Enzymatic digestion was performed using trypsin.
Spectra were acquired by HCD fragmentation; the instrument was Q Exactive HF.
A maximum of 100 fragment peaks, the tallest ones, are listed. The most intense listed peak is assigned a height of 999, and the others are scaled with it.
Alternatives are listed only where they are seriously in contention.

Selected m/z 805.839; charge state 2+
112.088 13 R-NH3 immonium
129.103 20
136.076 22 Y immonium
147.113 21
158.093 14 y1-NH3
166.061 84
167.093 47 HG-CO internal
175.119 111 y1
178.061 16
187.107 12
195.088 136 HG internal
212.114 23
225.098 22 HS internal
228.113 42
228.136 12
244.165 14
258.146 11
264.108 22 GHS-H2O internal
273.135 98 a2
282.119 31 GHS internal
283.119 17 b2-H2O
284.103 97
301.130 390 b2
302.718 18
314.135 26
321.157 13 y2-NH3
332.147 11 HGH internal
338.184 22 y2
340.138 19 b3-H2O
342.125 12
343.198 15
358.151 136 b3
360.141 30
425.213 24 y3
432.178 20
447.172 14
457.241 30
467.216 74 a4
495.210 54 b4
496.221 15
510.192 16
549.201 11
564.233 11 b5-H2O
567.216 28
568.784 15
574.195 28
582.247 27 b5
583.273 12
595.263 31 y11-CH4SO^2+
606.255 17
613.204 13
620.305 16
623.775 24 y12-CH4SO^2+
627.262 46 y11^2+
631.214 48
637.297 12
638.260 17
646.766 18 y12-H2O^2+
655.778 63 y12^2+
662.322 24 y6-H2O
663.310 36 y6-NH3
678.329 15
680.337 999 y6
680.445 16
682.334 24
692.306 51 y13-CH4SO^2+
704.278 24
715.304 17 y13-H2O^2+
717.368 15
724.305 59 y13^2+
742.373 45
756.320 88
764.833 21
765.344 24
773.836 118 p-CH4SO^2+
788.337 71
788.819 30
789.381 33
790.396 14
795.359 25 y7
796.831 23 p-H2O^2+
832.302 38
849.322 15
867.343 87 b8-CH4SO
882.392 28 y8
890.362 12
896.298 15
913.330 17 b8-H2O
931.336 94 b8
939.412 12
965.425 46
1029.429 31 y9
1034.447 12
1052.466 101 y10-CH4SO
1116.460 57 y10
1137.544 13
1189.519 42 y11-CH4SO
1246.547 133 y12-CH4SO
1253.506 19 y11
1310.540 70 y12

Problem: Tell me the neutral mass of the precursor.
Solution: It is 1609.663 Da, since (m/z − 1.00728) × 2 gives that value.

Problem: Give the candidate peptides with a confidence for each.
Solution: YHGHSM[Oxidation]SDPGTSYR (almost certain, 99%)

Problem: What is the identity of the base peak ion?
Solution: That peak, m/z 680.337, is y6: the last 6 residues (PGTSYR), charge 1+.

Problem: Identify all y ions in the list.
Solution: y1, y2, y3, y6, y7, y8, y9, y10, y11, y12 and y13.